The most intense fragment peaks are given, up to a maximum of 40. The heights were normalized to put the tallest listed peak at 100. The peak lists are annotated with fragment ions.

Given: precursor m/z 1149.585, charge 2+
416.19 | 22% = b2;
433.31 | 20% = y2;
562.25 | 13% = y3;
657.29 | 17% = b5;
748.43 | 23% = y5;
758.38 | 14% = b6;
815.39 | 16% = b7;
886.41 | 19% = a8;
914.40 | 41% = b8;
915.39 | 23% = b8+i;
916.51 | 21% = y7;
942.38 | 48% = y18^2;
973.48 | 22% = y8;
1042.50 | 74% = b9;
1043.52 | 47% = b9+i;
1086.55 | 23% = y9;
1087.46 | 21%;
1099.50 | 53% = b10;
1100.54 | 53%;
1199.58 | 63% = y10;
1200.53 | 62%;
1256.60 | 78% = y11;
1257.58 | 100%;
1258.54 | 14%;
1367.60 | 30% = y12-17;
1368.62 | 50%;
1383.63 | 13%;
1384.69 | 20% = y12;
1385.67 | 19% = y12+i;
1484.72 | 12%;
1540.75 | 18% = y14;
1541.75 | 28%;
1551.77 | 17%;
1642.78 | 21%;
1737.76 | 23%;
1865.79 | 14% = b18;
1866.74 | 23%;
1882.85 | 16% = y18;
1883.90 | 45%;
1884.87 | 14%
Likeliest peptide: (tmt)-GEP(ox)GATGVQGP(ox)P(ox)GPAGEEGK(tmt), 0.70
Observed mass: 2297.155 Da

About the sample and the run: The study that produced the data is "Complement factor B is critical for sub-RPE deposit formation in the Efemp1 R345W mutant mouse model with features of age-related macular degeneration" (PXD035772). The sample originates from Mus musculus. Peptides were generated by digestion with trypsin. Instrument: Orbitrap Fusion Lumos (fragmentation by CID). Fragments were measured at unit resolution, so match them within 0.5 m/z.